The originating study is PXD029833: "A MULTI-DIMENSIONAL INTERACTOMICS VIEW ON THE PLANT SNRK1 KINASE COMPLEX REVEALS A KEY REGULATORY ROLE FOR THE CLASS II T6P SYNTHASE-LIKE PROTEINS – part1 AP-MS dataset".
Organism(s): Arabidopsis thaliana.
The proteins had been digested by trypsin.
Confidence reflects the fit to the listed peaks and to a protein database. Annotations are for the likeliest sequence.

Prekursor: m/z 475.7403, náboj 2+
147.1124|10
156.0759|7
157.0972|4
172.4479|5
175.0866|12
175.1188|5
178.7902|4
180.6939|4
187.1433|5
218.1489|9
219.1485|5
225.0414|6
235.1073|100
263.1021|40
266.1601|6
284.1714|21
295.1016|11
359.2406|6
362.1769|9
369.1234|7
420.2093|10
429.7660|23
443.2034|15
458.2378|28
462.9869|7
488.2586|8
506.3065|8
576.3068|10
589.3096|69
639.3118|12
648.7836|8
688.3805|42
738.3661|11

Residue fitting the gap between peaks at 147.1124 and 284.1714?
It works out to 137.0590, which fits histidine (H) (residue mass 137.0589).

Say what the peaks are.
147.1124 y1 +K, 284.1714 y2 +H, 488.2586 y4 +GF, 589.3096 y5 +T, 688.3805 y6 +V, 263.1021 b2 +DF, 266.1601 y2-H2O, 235.1073 a2, 443.2034 internal TGFH

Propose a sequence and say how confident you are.
- DFVTGFHK (confidence 99%)

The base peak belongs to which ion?
That's a2 at m/z 235.1073, in other words the first 2 residues (DF), charge 1+, minus CO.

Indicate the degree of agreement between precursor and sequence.
Taking 475.7402 as the calculated m/z, the error equals +0.3 ppm.

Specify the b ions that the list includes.
b2.

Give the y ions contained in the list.
y1, y2, y4, y5 and y6.